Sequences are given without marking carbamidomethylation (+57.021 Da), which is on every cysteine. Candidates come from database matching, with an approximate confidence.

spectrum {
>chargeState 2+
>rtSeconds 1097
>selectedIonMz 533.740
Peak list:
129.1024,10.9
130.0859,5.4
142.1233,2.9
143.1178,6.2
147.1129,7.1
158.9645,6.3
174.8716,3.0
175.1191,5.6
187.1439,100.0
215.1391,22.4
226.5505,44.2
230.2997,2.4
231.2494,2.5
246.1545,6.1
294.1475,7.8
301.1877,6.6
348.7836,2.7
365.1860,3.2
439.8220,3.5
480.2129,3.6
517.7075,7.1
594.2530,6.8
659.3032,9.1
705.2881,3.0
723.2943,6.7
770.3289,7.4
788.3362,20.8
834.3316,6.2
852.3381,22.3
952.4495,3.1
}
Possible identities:
#1 TLEENDAM(ox)K, near certain
Mods: oxidation on M8; Order taken from the database: T1-L2
Explained peaks:
y1 +K	147.11
y2 +M(ox)	294.15
y3 +A	365.19
y4 +D	480.21
y5 +N	594.25
y6 +E	723.29
y7 +E	852.34
b2 +TL	215.14
y1-H2O	129.10
y1-NH3	130.09
y3-CH4SO	301.19
y6-CH4SO	659.30
y6-H2O	705.29
y7-CH4SO	788.34
y7-H2O	834.33
a2	187.14

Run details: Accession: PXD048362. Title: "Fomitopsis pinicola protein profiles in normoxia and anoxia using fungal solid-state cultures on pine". The sample was taken from Fomitopsis pinicola. The protease used was trypsin. Acquisition instrument: Orbitrap Exploris 480.